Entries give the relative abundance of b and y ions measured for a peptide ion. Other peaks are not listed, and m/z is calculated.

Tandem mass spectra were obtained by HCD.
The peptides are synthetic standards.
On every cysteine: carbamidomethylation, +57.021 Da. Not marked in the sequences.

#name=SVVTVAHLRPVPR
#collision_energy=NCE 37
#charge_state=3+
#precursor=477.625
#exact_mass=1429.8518
| mz | I(rel) | Ion |
| :--- | :--- | :--- |
| 175.12 | 12.0 | y1 |
| 187.11 | 29.0 | b2 |
| 272.17 | 6.0 | y2 |
| 286.18 | 1.0 | b3 |
| 369.24 | 1.0 | y6^2 |
| 437.77 | 7.0 | y7^2 |
| 468.29 | 15.0 | y4 |
| 473.29 | 19.0 | y8^2 |
| 522.82 | 27.0 | y9^2 |
| 573.35 | 80.0 | y10^2 |
| 622.88 | 100.0 | y11^2 |
| 624.39 | 1.0 | y5 |
| 874.54 | 3.0 | y7 |
| 945.57 | 5.0 | y8 |

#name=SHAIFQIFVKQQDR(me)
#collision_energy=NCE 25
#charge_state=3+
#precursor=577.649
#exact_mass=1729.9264
| mz | I(rel) | Ion |
| :--- | :--- | :--- |
| 189.13 | 10.0 | y1 |
| 225.10 | 47.0 | b2 |
| 296.14 | 15.0 | b3 |
| 342.68 | 2.0 | b6^2 |
| 344.69 | 6.0 | y5^2 |
| 394.22 | 2.0 | y6^2 |
| 409.22 | 4.0 | b4 |
| 432.22 | 4.0 | y3 |
| 467.76 | 2.0 | y7^2 |
| 472.75 | 1.0 | b8^2 |
| 556.29 | 2.0 | b5 |
| 560.28 | 22.0 | y4 |
| 588.33 | 5.0 | y9^2 |
| 661.86 | 20.0 | y10^2 |
| 684.35 | 8.0 | b6 |
| 688.37 | 13.0 | y5 |
| 718.41 | 29.0 | y11^2 |
| 753.92 | 100.0 | y12^2 |
| 771.91 | 8.0 | b13^2 |
| 787.44 | 9.0 | y6 |
| 797.43 | 10.0 | b7 |
| 934.51 | 9.0 | y7 |
| 944.50 | 6.0 | b8 |
| 1043.57 | 4.0 | b9 |
| 1047.59 | 2.0 | y8 |

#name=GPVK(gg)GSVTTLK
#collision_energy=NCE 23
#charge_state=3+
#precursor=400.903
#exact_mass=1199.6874
| mz | I(rel) | Ion |
| :--- | :--- | :--- |
| 147.11 | 9.0 | y1 |
| 155.08 | 23.0 | b2 |
| 231.65 | 13.0 | y4^2 |
| 248.65 | 21.0 | b4^2 |
| 254.15 | 12.0 | b3 |
| 260.20 | 9.0 | y2 |
| 277.16 | 2.0 | b5^2 |
| 281.18 | 6.0 | y5^2 |
| 320.67 | 5.0 | b6^2 |
| 324.70 | 3.0 | y6^2 |
| 353.21 | 2.0 | y7^2 |
| 361.24 | 21.0 | y3 |
| 370.21 | 7.0 | b7^2 |
| 420.73 | 3.0 | b8^2 |
| 462.29 | 100.0 | y4 |
| 474.28 | 43.0 | y8^2 |
| 496.29 | 8.0 | b4 |
| 523.81 | 30.0 | y9^2 |
| 553.31 | 6.0 | b5 |
| 561.36 | 27.0 | y5 |
| 572.34 | 17.0 | y10^2 |
| 640.34 | 20.0 | b6 |
| 648.39 | 13.0 | y6 |
| 705.41 | 39.0 | y7 |
| 739.41 | 8.0 | b7 |

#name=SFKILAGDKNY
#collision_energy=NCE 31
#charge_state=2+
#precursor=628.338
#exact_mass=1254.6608
| mz | I(rel) | Ion |
| :--- | :--- | :--- |
| 182.08 | 35.0 | y1 |
| 235.11 | 16.0 | b2 |
| 296.12 | 23.0 | y2 |
| 363.20 | 32.0 | b3 |
| 424.22 | 22.0 | y3 |
| 476.29 | 100.0 | b4 |
| 480.78 | 3.0 | b9^2 |
| 511.29 | 33.0 | y9^2 |
| 537.80 | 20.0 | b10^2 |
| 539.25 | 7.0 | y4 |
| 584.82 | 4.0 | y10^2 |
| 589.37 | 29.0 | b5 |
| 596.27 | 34.0 | y5 |
| 660.41 | 18.0 | b6 |
| 667.30 | 49.0 | y6 |
| 717.43 | 2.0 | b7 |
| 780.39 | 62.0 | y7 |
| 832.46 | 11.0 | b8 |
| 893.47 | 36.0 | y8 |
| 960.55 | 12.0 | b9 |
| 1021.57 | 14.0 | y9 |
| 1074.59 | 2.0 | b10 |